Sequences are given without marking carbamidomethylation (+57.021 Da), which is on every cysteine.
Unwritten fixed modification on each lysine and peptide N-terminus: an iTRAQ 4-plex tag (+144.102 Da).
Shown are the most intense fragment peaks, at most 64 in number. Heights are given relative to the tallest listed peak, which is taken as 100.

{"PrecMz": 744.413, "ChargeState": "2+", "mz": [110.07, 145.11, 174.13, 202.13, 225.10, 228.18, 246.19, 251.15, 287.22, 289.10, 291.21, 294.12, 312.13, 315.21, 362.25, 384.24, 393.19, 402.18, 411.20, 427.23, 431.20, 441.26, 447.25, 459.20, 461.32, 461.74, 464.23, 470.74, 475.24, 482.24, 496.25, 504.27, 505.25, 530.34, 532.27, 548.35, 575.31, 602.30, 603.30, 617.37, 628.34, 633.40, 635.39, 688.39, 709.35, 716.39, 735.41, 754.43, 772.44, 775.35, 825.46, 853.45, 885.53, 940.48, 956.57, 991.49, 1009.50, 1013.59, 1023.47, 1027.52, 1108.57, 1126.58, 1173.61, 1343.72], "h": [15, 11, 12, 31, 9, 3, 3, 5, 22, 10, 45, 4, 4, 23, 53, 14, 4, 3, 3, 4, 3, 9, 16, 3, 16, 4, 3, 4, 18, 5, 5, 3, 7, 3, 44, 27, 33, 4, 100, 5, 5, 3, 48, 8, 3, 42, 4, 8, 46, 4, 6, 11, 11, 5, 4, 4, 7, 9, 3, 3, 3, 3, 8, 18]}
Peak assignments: 291.21 y1, 362.25 y2, 461.32 y3, 548.35 y4, 635.39 y5, 772.44 y6, 885.53 y7, 956.57 y8, 1013.59 y9, 1173.61 y10, 202.13 b1, 315.21 b2, 475.24 b3, 532.27 b4, 603.30 b5, 716.39 b6, 853.45 b7, 427.23 b7(2+), 940.48 b8, 470.74 b8(2+), 1027.52 b9, 1126.58 b10, 530.34 y4-18, 617.37 y5-18, 754.43 y6-18, 461.74 b8-18(2+), 1009.50 b9-18, 505.25 b9-18(2+), 1108.57 b10-18, 174.13 a1, 287.22 a2, 447.25 a3, 504.27 a4, 575.31 a5, 688.39 a6, 825.46 a7, 735.41 parent-18(2+), 225.10 internal HS, 251.15 internal IH, 289.10 internal CGA, 294.12 internal HSS-18, 312.13 internal HSS, 402.18 internal LCGA, 411.20 internal HSSV, 110.07 imm. H, 145.11 tag ion
Proposed peptides: {"GLCGAIHSSVAK": "99%"}
Chemical formula: C58[13C]6H110N18[15N]2O18S | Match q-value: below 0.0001 | Measured neutral mass: 1486.811 Da | Order not shown by the fragments: none

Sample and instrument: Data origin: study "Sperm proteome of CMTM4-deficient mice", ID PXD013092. The sample was taken from Mus musculus. Sample conditions: material: sperm; itraq mix: Cmtm4 knockout and wild type. Proteolytic enzyme: trypsin. Tandem mass spectra were obtained on Q Exactive.